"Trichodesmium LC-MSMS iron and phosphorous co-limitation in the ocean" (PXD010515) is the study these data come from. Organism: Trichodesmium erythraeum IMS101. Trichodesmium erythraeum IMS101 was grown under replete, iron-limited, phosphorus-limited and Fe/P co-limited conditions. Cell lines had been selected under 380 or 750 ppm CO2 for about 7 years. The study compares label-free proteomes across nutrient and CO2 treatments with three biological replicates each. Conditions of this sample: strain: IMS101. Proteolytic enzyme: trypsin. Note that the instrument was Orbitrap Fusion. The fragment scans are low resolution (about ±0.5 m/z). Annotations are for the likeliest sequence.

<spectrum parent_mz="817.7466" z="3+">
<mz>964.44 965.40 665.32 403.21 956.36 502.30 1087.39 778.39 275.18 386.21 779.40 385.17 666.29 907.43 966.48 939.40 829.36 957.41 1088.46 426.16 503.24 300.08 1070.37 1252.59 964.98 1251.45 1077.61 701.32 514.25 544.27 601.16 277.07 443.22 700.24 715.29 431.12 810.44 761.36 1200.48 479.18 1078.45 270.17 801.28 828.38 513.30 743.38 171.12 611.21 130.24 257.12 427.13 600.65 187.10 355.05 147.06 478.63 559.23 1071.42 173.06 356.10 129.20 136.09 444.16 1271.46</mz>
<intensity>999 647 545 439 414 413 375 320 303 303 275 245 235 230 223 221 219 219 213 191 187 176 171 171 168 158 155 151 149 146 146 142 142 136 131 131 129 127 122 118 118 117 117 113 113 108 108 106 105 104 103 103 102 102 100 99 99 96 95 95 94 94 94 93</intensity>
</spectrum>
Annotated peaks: 964.44 y(9)+ | 665.32 y(6)+ | 403.21 y(4)+ | 956.36 b(8)+ | 502.30 y(5)+ | 1087.39 b(9)+ | 778.39 y(7)+ | 275.18 y(3)+ | 385.17 b(4)+ | 666.29 y(6)+ iso1 | 907.43 y(8)+ | 939.40 b(8)-NH3+ | 957.41 b(8)+ iso1 | 1088.46 b(9)+ iso1 | 503.24 y(5)+ iso1 | 1070.37 b(9)-NH3+ | 1077.61 y(10)+ | 514.25 b(5)+ | 700.24 b(6)+ | 810.44 b(7)-H2O+ | 761.36 y(7)-NH3+ | 1200.48 b(10)+ | 1078.45 y(10)+ iso1 | 270.17 b(3)+ | 828.38 b(7)+ | 171.12 b(2)+ | 257.12 y(3)-H2O+ | 147.06 y(1)+ | 1071.42 b(9)-NH3+ iso1 | 136.09 imm Y
Peptide: LGVDEWQQMLSSLGELYVQGAK
Confidence in the match: 0.99
Modifications: none | Theoretical neutral mass: 2450.2152 Da | Precursor mass error: +1.1 ppm | Explained intensity: 58% | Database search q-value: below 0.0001 | Species: Trichodesmium erythraeum | Observed mass: 2450.218 Da